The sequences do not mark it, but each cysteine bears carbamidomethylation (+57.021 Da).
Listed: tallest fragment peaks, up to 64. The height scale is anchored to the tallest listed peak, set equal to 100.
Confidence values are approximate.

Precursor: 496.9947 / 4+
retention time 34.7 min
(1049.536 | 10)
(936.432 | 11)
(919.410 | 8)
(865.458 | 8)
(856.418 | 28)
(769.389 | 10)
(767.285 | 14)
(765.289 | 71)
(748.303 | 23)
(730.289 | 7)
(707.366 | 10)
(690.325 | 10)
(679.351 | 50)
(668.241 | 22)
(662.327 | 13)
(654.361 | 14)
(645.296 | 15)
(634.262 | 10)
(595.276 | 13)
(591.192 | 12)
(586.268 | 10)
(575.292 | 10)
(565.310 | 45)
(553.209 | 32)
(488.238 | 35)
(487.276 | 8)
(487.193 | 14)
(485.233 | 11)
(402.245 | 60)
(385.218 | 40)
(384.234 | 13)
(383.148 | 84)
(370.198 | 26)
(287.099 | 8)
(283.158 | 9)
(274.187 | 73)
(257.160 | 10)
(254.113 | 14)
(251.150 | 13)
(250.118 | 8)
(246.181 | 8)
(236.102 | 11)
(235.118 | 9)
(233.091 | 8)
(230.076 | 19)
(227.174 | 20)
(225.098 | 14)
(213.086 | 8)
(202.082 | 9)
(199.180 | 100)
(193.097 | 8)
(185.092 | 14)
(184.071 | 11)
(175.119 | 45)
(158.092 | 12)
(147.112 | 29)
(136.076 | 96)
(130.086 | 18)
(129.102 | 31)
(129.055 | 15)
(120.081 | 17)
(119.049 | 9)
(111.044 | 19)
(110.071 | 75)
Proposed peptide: NDGYVHIHPSSVNYQVR
Est. probability: 0.99
Matched intensity: 47%; Cleavages seen: 9 of 16; Species: Homo sapiens; Measured neutral mass: 1983.950 Da; Residues the ladder does not order: N1-D2, Y4-H8, P9-S10, S11-V12
Fragment assignments: 110.071 -> imm. H; 136.076 -> imm. Y; 158.092 -> y1-NH3+; 175.119 -> y1+; 185.092 -> int. PS; 202.082 -> a2+; 230.076 -> b2+; 235.118 -> int. HP; 251.150 -> int. HI; 257.160 -> y2-NH3+; 274.187 -> y2+; 283.158 -> y4++; 287.099 -> b3+; 384.234 -> y3-H2O+; 385.218 -> y3-NH3+; 402.245 -> y3+; 485.233 -> int. PSSVN; 487.276 -> int. VHIH; 565.310 -> y4+; 595.276 -> b11-H2O++; 645.296 -> b12-NH3++; 662.327 -> y5-NH3+; 679.351 -> y5+; 865.458 -> y7+; 919.410 -> b8-NH3+; 936.432 -> b8+; 1049.536 -> y9+

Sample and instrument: Species: Homo sapiens. Cleaved with trypsin. Fragmentation was done with HCD.